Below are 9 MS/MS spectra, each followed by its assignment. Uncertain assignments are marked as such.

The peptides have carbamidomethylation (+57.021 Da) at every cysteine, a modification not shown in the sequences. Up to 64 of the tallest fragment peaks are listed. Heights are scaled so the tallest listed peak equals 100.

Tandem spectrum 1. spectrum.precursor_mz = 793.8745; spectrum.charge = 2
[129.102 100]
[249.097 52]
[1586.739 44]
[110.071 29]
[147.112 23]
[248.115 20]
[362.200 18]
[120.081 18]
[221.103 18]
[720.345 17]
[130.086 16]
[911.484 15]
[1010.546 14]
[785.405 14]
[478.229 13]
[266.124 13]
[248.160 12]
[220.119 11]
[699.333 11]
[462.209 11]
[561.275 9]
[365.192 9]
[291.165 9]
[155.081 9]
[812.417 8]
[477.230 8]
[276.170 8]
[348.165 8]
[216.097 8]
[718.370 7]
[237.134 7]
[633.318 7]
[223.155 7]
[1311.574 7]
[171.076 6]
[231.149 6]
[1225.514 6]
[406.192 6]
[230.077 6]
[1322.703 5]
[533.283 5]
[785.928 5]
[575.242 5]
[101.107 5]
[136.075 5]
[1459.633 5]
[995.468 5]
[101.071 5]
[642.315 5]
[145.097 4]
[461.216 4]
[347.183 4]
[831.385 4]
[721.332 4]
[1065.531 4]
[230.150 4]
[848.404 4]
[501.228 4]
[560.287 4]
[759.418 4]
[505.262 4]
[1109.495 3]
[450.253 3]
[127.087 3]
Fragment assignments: 147.112 = y1 +K; 276.170 = b2 +KF; 347.183 = b7(2+); 1311.574 = b12; 129.102 = y1-H2O; 130.086 = y1-NH3; 101.107 = a1; 1586.739 = precursor; 101.071 = imm Q; 120.081 = imm F
First choice: KFGGGFVGQCWSEK (0.55)
Observed mass: 1585.734 Da

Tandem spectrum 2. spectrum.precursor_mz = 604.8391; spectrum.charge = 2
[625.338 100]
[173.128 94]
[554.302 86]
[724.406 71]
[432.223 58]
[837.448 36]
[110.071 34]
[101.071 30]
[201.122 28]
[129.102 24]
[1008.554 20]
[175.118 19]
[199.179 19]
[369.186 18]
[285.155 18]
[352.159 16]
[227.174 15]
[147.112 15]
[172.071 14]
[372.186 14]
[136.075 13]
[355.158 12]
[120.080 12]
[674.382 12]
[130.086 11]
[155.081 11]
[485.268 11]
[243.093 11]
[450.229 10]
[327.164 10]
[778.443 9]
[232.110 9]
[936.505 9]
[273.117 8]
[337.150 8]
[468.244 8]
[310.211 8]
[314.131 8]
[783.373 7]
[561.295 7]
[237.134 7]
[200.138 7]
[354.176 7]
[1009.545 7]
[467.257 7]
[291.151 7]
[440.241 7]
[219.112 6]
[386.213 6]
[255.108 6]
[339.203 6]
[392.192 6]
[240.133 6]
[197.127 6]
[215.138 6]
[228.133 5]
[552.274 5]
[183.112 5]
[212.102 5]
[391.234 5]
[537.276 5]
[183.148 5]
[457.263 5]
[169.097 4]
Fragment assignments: 175.118 = y1 +R; 386.213 = y3 +PN; 554.302 = y5 +PA; 625.338 = y6 +A; 724.406 = y7 +V; 1008.554 = y10 +GNL; 201.122 = b2 +SI; 372.186 = b4 +GN; 485.268 = b5 +L; 369.186 = y3-NH3; 537.276 = y5-NH3; 183.112 = b2-H2O; 240.133 = b3-H2O; 354.176 = b4-H2O; 355.158 = b4-NH3; 467.257 = b5-H2O; 468.244 = b5-NH3; 173.128 = a2; 169.097 = internal AP; 172.071 = internal GN; 200.138 = internal NL-CO; 212.102 = internal PN; 228.133 = internal NL; 285.155 = internal IGN; 339.203 = internal VAPA
First choice: SIGNLVAPAPNR (0.95)
Share of listed intensity explained: 54% | Observed mass: 1207.664 Da | Order not shown by the fragments: S1-I2, G3-N4, P8-A9, P10-N11

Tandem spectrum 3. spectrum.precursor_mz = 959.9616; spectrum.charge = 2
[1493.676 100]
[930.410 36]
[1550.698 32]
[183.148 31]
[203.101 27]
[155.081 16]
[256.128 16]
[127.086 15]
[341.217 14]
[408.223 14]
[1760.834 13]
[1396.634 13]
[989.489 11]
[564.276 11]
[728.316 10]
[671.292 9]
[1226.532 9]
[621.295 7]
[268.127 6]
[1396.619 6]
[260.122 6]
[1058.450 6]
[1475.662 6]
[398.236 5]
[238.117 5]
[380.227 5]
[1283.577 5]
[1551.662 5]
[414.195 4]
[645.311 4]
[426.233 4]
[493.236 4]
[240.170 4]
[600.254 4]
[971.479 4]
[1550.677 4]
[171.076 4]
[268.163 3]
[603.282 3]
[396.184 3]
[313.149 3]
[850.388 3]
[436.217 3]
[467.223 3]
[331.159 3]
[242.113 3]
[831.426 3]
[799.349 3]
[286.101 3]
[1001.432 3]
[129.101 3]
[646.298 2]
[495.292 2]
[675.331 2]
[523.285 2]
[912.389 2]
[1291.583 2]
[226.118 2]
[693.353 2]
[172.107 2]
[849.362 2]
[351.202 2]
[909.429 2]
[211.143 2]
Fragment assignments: no ion series assigned
First choice: no reliable match
Observed mass: 1917.909 Da

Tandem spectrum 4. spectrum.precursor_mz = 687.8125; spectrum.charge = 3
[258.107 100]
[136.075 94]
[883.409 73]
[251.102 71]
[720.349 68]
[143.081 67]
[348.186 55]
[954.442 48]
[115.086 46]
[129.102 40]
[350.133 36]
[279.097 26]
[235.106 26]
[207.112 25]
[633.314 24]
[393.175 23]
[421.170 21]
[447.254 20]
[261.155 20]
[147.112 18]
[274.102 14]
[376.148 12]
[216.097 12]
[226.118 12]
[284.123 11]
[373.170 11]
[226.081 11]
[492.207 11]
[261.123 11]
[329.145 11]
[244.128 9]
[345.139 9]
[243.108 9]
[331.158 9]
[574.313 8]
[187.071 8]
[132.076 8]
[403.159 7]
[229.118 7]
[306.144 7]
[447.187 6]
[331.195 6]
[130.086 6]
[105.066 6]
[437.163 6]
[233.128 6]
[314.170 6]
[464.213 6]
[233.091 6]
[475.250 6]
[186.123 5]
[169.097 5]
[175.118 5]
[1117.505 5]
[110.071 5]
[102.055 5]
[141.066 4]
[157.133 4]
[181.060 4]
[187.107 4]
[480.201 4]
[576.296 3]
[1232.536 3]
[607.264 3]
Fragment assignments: no ion series assigned
First choice: not identified
Observed mass: 2060.416 Da

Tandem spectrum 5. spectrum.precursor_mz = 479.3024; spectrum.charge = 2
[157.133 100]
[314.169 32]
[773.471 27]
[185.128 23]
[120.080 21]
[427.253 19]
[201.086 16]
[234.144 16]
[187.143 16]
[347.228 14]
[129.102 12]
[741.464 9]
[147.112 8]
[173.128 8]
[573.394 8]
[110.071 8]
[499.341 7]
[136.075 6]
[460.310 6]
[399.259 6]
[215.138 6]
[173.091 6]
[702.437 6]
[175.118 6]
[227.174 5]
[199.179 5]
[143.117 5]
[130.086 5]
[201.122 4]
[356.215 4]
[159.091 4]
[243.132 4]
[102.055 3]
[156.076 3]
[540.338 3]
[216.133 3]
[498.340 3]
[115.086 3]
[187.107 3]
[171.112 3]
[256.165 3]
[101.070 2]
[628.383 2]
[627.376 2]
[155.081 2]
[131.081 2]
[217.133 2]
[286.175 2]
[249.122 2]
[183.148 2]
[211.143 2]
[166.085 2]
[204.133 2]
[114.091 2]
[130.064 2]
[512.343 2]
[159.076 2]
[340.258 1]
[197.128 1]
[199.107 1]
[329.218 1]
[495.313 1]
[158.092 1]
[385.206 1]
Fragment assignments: 147.112 = y1 +K; 234.144 = y2 +S; 347.228 = y3 +I; 460.310 = y4 +L; 573.394 = y5 +L; 702.437 = y6 +E; 773.471 = y7 +A; 185.128 = b2 +AI; 256.165 = b3 +A; 385.206 = b4 +E; 129.102 = y1-H2O; 130.086 = y1-NH3; 216.133 = y2-H2O; 329.218 = y3-H2O; 157.133 = a2; 173.091 = internal AE-CO; 173.128 = internal IS-CO; 199.179 = internal LL-CO; 201.086 = internal AE; 201.122 = internal IS; 215.138 = internal EL-CO; 227.174 = internal LL; 243.132 = internal EL; 314.169 = internal IAE; 340.258 = internal LLI; 356.215 = internal ELL; 427.253 = internal IAEL; 102.055 = imm E
First choice: AIAELLISK (0.99)
Share of listed intensity explained: 71% | Observed mass: 956.590 Da | Order not shown by the fragments: A1-I2

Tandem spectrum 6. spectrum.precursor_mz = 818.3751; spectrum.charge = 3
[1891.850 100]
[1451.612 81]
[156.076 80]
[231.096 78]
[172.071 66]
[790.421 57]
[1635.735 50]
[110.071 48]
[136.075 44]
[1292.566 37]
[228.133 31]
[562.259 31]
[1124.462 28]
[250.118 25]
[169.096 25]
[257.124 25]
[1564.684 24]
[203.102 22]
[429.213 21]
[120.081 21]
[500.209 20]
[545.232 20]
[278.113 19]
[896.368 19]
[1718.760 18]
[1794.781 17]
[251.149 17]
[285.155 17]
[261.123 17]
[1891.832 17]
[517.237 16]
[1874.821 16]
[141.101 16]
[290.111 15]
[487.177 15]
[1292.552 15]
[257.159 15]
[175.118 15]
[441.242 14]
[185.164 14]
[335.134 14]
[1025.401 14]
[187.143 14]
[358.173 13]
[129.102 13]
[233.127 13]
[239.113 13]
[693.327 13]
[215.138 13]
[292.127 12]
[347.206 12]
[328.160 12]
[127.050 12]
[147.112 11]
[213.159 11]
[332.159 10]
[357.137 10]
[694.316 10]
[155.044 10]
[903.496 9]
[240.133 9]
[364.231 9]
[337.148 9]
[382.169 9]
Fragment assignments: no ion series assigned
First choice: none found
Observed mass: 2452.103 Da

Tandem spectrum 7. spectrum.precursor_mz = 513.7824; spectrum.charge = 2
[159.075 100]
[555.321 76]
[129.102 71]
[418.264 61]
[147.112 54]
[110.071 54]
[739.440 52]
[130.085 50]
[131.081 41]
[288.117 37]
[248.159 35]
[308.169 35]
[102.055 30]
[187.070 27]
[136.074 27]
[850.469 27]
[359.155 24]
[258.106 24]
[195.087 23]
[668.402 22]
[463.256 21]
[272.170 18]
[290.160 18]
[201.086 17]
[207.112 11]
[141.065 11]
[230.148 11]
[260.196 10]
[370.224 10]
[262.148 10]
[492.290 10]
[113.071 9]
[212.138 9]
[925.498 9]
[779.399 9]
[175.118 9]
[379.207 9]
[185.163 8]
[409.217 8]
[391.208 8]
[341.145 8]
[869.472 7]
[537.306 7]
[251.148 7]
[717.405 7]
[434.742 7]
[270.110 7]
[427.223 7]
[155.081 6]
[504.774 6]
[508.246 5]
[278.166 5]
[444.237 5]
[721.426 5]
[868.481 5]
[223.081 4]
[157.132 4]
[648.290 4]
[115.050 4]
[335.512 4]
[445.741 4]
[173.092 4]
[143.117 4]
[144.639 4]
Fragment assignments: 147.112 = y1 +K; 248.159 = y2 +T; 418.264 = y4 +GI; 555.321 = y5 +H; 278.166 = y5(2+); 668.402 = y6 +I; 739.440 = y7 +A; 370.224 = y7(2+); 868.481 = y8 +E; 434.742 = y8(2+); 925.498 = y9 +G; 463.256 = y9(2+); 159.075 = b2 +TG; 288.117 = b3 +E; 359.155 = b4 +A; 779.399 = b8; 129.102 = y1-H2O; 130.085 = y1-NH3; 230.148 = y2-H2O; 537.306 = y5-H2O; 721.426 = y7-H2O; 850.469 = y8-H2O; 141.065 = b2-H2O; 270.110 = b3-H2O; 341.145 = b4-H2O; 131.081 = a2; 504.774 = precursor-H2O(2+); 173.092 = internal EA-CO; 187.070 = internal GE; 195.087 = internal HG; 201.086 = internal EA; 251.148 = internal IH; 258.106 = internal GEA; 308.169 = internal IHG; 379.207 = internal AIHG; 409.217 = internal HGIT; 102.055 = imm E; 110.071 = imm H
First choice: TGEAIHGITK (0.99)
Share of listed intensity explained: 82% | Observed mass: 1025.550 Da | Order not shown by the fragments: G7-I8

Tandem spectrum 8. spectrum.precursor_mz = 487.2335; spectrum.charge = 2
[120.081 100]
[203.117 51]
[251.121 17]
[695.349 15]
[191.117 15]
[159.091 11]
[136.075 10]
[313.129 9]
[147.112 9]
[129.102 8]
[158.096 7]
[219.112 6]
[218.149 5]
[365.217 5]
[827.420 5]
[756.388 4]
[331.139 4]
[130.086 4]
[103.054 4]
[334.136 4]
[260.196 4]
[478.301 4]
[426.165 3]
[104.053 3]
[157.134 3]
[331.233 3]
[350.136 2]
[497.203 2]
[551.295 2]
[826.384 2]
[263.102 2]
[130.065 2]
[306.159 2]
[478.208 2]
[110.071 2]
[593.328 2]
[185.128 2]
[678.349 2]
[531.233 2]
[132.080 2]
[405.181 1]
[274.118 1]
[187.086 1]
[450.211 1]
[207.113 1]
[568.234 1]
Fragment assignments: 147.112 = y1 +K; 218.149 = y2 +A; 365.217 = y3 +F; 551.295 = y4 +W; 695.349 = y6 +GS; 826.384 = y7 +M; 129.102 = y1-H2O; 130.086 = y1-NH3; 405.181 = y7-NH3(2+); 251.121 = a2; 191.117 = internal FA-CO; 219.112 = internal FA; 274.118 = internal SW; 313.129 = internal GSW-H2O; 331.139 = internal GSW; 478.208 = internal GSWF; 104.053 = imm M; 120.081 = imm F; 159.091 = imm W
First choice: FMGSWFAK (0.95)
Share of listed intensity explained: 64% | Observed mass: 972.452 Da | Order not shown by the fragments: G3-S4

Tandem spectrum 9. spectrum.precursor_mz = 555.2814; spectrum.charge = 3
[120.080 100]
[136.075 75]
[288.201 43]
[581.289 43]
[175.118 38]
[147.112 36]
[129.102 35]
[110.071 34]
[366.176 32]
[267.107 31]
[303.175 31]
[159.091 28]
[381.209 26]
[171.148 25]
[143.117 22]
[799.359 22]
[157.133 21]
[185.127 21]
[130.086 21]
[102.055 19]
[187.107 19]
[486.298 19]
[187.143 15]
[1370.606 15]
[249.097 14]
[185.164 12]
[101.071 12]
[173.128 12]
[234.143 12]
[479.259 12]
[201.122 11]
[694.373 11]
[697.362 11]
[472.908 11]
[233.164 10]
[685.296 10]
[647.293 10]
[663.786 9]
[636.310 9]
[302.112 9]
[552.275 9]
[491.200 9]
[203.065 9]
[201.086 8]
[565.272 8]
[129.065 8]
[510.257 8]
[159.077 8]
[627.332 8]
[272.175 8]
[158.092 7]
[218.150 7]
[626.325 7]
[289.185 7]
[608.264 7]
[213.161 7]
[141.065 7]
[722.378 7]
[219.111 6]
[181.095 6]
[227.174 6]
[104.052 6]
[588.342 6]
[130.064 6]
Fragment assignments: no ion series assigned
First choice: unknown
Observed mass: 1662.822 Da

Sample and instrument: Proteolysis was carried out with trypsin. Instrument of acquisition: Q Exactive. Multiply charged fragments may be listed at their singly charged m/z, since the data were charge-deconvoluted.